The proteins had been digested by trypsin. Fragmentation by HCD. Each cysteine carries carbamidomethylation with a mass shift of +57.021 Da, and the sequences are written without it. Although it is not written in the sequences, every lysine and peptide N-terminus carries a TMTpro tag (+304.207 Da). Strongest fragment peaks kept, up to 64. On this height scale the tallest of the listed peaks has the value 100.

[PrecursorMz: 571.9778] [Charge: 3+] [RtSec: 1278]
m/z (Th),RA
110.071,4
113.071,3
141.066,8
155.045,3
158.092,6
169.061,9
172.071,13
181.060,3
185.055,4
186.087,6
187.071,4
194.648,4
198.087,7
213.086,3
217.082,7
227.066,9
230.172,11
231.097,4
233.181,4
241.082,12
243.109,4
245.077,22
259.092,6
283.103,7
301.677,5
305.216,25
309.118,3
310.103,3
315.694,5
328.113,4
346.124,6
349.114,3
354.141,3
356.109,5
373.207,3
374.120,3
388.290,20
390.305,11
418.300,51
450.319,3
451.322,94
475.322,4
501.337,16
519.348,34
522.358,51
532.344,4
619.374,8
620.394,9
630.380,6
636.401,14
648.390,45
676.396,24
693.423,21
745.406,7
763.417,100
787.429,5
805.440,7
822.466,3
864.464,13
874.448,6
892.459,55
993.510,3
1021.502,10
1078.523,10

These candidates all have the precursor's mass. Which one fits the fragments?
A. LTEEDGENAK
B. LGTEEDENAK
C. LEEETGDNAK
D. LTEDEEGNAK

Choice D, LTEDEEGNAK.

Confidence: 99%
Explained peaks: 158.092 is int(NA-28) | 169.061 is int(EG-18) | 172.071 is int(GN) | 186.087 is int(NA) | 187.071 is int(EG) | 213.086 is int(TE-18) | 217.082 is int(ED-28) | 227.066 is int(ED-18) | 231.097 is int(TE) | 241.082 is int(EE-18) | 243.109 is int(GNA) | 245.077 is int(ED) | 259.092 is int(EE) | 305.216 is whole tag | 328.113 is int(TED-18) | 346.124 is int(TED) | 356.109 is int(EDE-18) | 374.120 is int(EDE) | 390.305 is a1 | 418.300 is b1 | 451.322 is y1 | 501.337 is b2-18 | 519.348 is b2 | 522.358 is y2 | 619.374 is y3-17 | 620.394 is a3 | 630.380 is b3-18 | 636.401 is y3 | 648.390 is b3 | 676.396 is y4-17 | 693.423 is y4 | 745.406 is b4-18 | 763.417 is b4 | 805.440 is y5-17 | 822.466 is y5 | 864.464 is a5 | 874.448 is b5-18 | 892.459 is b5 | 993.510 is a6 | 1021.502 is b6 | 1078.523 is b7